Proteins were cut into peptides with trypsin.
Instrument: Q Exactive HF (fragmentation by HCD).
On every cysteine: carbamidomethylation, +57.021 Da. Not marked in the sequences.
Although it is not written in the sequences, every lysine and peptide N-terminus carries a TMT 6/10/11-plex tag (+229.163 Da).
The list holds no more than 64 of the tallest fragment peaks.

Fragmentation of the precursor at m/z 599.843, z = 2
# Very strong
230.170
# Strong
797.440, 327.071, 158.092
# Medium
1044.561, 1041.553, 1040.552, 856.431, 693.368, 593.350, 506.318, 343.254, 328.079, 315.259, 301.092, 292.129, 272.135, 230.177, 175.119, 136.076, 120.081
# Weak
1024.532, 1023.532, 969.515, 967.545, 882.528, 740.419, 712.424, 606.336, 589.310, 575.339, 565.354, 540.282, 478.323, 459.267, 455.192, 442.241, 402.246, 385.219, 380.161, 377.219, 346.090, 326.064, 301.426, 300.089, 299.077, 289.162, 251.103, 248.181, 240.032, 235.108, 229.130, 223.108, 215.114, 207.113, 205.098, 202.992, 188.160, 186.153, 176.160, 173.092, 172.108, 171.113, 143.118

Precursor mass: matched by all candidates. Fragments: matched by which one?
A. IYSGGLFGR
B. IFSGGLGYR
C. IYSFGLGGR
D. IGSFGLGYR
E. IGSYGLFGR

(C)

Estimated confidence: confident, 99%
Peak identities: y1 (175.119); y3 (289.162); y4 (402.246); y5 (459.267); y6 (606.336); y7 (693.368); y8 (856.431); b1 (343.254); b2 (506.318); b3 (593.350); b4 (740.419); b5 (797.440); b7 (967.545); y1-NH3 (158.092); y2-NH3 (215.114); y3-NH3 (272.135); y4-NH3 (385.219); y5-NH3 (442.241); y6-NH3 (589.310); b3-H2O (575.339); a1 (315.259); a2 (478.323); a3 (565.354); a4 (712.424); int(GL-CO) (143.118); int(GL) (171.113); int(FG) (205.098); int(SF-CO) (207.113); int(YS-CO) (223.108); int(SF) (235.108); int(YS) (251.103); int(SFG) (292.129); int(YSFG) (455.192); F immonium (120.081); Y immonium (136.076); whole tag (230.170)